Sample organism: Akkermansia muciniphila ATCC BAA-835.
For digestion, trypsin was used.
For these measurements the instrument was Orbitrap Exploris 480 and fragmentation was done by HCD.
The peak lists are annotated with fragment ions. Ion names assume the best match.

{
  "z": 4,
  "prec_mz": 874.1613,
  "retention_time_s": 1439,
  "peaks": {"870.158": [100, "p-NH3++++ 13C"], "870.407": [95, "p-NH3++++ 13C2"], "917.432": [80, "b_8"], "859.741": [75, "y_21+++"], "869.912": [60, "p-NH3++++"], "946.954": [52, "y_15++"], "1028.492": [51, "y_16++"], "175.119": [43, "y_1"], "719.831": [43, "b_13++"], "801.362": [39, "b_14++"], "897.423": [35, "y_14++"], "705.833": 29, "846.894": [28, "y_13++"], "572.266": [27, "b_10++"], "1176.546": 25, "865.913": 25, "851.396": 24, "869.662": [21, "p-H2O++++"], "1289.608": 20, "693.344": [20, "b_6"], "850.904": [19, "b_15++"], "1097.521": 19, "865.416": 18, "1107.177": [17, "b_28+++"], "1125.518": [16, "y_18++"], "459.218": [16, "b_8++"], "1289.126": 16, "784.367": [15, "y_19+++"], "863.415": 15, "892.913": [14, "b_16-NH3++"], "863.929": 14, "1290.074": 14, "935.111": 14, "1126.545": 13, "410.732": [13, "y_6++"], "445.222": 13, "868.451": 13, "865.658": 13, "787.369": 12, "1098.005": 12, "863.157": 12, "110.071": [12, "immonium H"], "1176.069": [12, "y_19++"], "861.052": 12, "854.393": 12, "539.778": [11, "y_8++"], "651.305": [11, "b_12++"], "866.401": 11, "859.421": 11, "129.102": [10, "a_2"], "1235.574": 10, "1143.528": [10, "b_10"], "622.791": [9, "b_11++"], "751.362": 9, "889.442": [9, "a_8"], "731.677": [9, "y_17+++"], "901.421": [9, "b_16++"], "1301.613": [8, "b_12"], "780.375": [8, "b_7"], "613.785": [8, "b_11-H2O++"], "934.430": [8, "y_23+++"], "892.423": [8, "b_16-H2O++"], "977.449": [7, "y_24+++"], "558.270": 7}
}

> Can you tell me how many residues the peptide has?
29 residues in total.

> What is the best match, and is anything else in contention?
GVNRHESHPETGHYVTPEQMEEEVRMMKR
Estimated confidence: very high

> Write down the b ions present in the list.
b6, b7, b8, b10, b11, b12, b13, b14, b15, b16 and b28.